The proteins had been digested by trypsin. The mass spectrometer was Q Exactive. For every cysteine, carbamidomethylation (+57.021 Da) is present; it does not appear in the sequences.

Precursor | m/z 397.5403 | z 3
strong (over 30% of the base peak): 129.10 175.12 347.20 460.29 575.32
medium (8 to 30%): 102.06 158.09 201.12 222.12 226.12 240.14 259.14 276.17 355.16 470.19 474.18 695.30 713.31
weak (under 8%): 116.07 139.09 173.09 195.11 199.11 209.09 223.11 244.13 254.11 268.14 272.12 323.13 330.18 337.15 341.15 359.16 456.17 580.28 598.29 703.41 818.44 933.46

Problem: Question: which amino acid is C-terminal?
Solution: Arginine, symbol R.

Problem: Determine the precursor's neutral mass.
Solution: Computed: 1189.599 Da. Method: (m/z − 1.00728) × 3.

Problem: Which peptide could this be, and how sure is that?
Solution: EKDDKDIATR 0.99

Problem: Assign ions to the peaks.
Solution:
  175.12 y1
  276.17 y2
  347.20 y3
  460.29 y4
  575.32 y5
  703.41 y6
  818.44 y7
  933.46 y8
  158.09 y1-NH3
  259.14 y2-NH3
  330.18 y3-NH3
  240.14 b2-H2O
  355.16 b3-H2O
  470.19 b4-H2O
  598.29 b5-H2O
  713.31 b6-H2O
  102.06 a1
  173.09 int(AT)
  244.13 int(KD)
  359.16 int(KDD)
  474.18 int(DDKD)

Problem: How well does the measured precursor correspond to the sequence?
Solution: The calculated m/z comes out at 397.5386, for an error of +4.4 ppm.

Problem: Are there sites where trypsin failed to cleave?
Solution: The enzyme failed to cut after K2 and K5, giving a count of 2.

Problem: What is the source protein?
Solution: P83100 family protein (HMPREF9195_00864, A0AA87NV34, Treponema medium), residues 213 to 222.